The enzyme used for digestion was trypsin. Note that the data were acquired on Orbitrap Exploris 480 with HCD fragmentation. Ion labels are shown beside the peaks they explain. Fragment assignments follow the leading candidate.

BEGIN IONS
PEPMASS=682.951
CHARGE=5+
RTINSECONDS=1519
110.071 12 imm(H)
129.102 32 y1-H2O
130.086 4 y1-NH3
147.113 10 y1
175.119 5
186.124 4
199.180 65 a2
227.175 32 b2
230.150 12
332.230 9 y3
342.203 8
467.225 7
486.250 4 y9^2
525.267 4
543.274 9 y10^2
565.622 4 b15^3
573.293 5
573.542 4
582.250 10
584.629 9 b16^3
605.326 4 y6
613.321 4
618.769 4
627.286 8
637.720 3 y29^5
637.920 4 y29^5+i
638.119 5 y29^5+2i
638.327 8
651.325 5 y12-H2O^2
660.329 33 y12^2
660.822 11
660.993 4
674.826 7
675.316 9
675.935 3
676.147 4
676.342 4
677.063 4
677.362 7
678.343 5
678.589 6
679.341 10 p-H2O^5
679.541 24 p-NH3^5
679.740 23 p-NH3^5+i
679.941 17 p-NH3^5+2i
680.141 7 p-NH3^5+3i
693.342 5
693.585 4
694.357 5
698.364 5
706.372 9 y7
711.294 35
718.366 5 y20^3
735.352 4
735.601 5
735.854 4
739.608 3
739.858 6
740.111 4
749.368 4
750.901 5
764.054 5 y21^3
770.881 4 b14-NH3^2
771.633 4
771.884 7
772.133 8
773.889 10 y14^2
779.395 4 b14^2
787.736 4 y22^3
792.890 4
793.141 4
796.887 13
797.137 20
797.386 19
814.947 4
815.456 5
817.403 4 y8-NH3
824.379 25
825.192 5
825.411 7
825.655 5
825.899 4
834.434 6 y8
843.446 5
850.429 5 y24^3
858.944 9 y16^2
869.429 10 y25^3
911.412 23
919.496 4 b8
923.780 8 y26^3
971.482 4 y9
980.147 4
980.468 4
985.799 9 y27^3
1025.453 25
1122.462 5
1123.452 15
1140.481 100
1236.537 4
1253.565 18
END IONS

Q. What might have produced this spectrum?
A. LLTKWYGGMAHELGHGLNLPHNHQTASDGKK
Estimated confidence: very strong, 99%
Likely co-fragmented peptide: ILDNSIEDYER, 2+, precursor 683.83. Ions: y1 = 175.119, b3 = 342.203, y3 = 467.225, y4 = 582.250, y5 = 711.294, y6 = 824.379, y7 = 911.412, y8 = 1025.453, y9 = 1140.481, y10 = 1253.565